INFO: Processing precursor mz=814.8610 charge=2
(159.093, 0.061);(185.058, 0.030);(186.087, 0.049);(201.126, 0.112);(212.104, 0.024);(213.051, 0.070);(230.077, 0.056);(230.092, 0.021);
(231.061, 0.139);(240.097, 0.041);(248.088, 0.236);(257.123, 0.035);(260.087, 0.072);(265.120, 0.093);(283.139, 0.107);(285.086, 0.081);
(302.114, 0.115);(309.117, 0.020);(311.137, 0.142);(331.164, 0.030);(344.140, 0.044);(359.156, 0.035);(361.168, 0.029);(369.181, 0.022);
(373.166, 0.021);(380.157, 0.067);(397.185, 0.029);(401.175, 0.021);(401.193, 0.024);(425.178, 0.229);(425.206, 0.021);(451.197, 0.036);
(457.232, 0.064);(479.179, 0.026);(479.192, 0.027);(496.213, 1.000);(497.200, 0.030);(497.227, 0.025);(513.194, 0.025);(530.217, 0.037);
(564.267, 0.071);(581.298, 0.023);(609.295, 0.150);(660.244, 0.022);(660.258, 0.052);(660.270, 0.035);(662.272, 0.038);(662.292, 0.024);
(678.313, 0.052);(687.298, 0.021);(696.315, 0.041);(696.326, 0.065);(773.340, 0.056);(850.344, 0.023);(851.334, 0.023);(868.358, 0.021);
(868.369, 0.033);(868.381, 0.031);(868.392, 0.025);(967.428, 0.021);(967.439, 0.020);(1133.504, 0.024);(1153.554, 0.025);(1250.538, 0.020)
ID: (-17.03)-QGAANALSGDVWDIDN
Reliability: 0.99
Other contenders: nothing close
Modified residues: cyclisation to pyroglutamate on the N-terminus; Molecular formula: C69H101N19O27; Theoretical neutral mass: 1627.7114 Da; Intensity explained: 68%; Cleavages seen: 10 of 15; Neutral mass: 1627.707 Da
Peak labels:
y2+: 248.088
y3+: 361.168
y5+: 662.272
y10+: 1133.504
b3+: 240.097
b4+: 311.137
b5+: 425.178
b6+: 496.213
b7+: 609.295
b8+: 696.326
b10+: 868.381
b11+: 967.439
y2-H2O+: 230.077
y2-NH3+: 231.061
y3-NH3+: 344.140
b6-NH3+: 479.192
b8-H2O+: 678.313
b10-NH3+: 851.334
b13-H2O+: 1250.538
a3+: 212.104
a4+: 283.139
a7+: 581.298
internal-AN: 186.087
internal-AAN: 257.123
internal-SGD: 260.087
internal-WD: 302.114
internal-SGDV: 359.156
imm(W): 159.093

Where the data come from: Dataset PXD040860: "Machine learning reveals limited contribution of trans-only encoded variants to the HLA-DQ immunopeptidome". The sample analysed here came from Homo sapiens. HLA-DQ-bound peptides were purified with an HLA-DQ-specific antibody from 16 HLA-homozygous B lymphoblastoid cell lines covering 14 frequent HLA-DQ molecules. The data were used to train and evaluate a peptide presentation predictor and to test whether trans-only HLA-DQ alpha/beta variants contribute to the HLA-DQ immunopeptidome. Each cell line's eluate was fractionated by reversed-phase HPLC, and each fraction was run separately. The sample: run type: fraction series; strain: IHW09084; material: HLA-homozygous B lymphoblastoid cells; medium: RPMI with 15% fetal bovine serum and sodium pyruvate; extract: HLA-DQ-bound peptides (SPVL3 antibody affinity eluate); fraction: RP-HPLC fraction 24. Sample preparation did not include digestion with a protease. Data were collected on TripleTOF 5600.